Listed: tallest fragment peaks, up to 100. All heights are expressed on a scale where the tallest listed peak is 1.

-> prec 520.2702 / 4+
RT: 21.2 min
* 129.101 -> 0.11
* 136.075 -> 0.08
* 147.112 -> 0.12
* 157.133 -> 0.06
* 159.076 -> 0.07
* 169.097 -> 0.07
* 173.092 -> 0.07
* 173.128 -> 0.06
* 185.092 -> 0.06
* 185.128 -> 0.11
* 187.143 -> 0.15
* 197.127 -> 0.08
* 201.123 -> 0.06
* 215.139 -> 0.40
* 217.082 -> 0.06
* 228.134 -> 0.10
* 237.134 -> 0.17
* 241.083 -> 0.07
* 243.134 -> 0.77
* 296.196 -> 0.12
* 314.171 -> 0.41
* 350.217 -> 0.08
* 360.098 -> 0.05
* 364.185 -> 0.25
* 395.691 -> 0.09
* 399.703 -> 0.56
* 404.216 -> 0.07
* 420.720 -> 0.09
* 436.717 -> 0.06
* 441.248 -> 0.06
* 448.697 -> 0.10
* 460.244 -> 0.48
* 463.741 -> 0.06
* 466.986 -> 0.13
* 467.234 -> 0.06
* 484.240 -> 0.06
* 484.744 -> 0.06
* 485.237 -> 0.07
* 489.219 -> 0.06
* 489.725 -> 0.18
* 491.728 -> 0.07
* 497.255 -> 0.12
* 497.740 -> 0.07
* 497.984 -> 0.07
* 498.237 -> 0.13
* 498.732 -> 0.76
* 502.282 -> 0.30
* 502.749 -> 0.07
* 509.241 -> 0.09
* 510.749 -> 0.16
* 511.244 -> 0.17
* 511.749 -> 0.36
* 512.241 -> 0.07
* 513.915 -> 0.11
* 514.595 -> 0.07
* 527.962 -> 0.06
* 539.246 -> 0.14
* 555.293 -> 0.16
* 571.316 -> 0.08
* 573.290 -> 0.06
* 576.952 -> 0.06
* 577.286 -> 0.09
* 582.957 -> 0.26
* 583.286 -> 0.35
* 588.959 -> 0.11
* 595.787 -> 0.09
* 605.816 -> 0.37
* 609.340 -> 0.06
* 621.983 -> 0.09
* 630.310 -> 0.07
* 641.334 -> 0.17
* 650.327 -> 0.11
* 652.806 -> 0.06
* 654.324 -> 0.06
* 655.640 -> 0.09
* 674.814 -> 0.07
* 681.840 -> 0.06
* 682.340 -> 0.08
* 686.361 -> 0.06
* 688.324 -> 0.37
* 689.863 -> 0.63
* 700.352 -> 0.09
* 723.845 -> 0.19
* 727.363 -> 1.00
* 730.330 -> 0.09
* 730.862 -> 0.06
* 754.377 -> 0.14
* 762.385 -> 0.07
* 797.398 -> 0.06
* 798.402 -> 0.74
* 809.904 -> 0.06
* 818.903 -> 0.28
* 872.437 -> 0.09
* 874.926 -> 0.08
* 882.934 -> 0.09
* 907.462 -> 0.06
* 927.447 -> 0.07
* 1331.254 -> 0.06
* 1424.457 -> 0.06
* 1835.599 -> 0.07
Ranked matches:
- LTVQEEPATTNREPSHIR (99%)
Chemical formula: C87H144N28O31; Theoretical neutral mass: 2077.0552 Da; Intensity explained: 25%; Bond coverage: 9 of 17; Neutral mass: 2077.052 Da; Residues the ladder does not order: L1-T2, T10-E13, P14-R18
Peak identities:
609.34	y5+
555.29	y9++
605.82	y10++
404.22	y10+++
641.33	y11++
689.86	y12++
460.24	y12+++
754.38	y13++
818.90	y14++
882.93	y15++
588.96	y15+++
621.98	y16+++
215.14	b2+
571.32	b5+
700.35	b6+
797.40	b7+
809.90	y14-H2O++
197.13	b2-H2O+
296.20	b3-H2O+
682.34	b6-H2O+
187.14	a2+
485.24	int(PATTN)

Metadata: The method of fragmentation was HCD. Origin: chemical peptide synthesis.